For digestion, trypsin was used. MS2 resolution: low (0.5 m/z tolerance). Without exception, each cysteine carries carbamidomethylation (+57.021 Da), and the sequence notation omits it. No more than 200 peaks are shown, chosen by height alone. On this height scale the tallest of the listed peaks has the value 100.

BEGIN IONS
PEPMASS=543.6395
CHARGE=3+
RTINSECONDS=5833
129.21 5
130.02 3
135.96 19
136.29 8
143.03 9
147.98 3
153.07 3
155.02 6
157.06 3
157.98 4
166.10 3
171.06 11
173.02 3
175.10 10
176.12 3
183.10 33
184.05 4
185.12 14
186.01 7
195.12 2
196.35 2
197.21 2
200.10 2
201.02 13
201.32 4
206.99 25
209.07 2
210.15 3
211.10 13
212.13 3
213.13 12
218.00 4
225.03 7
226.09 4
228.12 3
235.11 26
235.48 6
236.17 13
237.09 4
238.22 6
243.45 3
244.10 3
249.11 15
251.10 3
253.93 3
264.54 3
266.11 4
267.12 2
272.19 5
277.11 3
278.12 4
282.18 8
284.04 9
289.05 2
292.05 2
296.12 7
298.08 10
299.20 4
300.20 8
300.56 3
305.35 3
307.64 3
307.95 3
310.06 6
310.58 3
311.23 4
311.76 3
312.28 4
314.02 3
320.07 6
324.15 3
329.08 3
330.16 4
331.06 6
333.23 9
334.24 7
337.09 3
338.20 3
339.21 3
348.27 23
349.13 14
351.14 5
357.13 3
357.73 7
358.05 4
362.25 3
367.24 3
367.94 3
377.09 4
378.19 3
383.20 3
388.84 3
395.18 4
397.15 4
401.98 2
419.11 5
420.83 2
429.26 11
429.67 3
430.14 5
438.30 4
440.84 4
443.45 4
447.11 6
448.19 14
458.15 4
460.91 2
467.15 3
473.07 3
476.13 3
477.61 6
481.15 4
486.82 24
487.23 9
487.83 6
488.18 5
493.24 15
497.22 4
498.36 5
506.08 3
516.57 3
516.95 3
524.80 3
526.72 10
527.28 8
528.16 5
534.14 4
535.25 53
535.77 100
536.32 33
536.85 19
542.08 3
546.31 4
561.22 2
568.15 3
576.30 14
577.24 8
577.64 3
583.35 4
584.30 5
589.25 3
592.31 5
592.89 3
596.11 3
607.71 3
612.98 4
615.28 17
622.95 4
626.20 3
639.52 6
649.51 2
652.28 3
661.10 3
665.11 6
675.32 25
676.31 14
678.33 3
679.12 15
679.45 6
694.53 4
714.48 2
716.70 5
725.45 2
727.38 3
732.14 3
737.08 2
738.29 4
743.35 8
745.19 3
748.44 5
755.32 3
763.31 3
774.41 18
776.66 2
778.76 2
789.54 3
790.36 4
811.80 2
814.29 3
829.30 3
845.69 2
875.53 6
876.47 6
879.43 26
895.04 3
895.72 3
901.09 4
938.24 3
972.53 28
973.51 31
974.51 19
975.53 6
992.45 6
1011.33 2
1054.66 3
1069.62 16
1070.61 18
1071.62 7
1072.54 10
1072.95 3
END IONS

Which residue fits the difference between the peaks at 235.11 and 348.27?
The distance between the peaks is 113.16, which fits the residue mass of leucine or isoleucine (L/I), 113.08.

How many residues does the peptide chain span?
It contains 15 residues.

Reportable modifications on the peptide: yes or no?
Yes, the peptide carries oxidation on M1.

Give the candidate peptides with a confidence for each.
M(+15.99)SLVLPPTVVKDSAR [confident]

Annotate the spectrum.
y10^2 at 535.77, y9 at 972.53, b2 at 235.11, y6 at 675.32, a2 at 206.99, y9^2 at 486.82, b3 at 348.27, y7 at 774.41, y10 at 1069.62, y6 iso1 at 676.31, y5 at 576.30, y4 at 448.19, b4-H2O or y8-H2O^2 at 429.26, y1 at 175.10, y3 at 333.23

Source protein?
Murinoglobulin-1 (Mug1, P28665), residues 933 to 947 (not unique: other genes encoding it, 1).

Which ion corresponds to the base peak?
The m/z 535.77 peak is y10^2, meaning the last 10 residues (PPTVVKDSAR), charge 2+.

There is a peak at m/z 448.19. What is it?
Assignment for m/z 448.19: y4, i.e. the last 4 residues (DSAR), charge 1+.

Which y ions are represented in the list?
y1, y3, y4, y5, y6, y7, y9 and y10.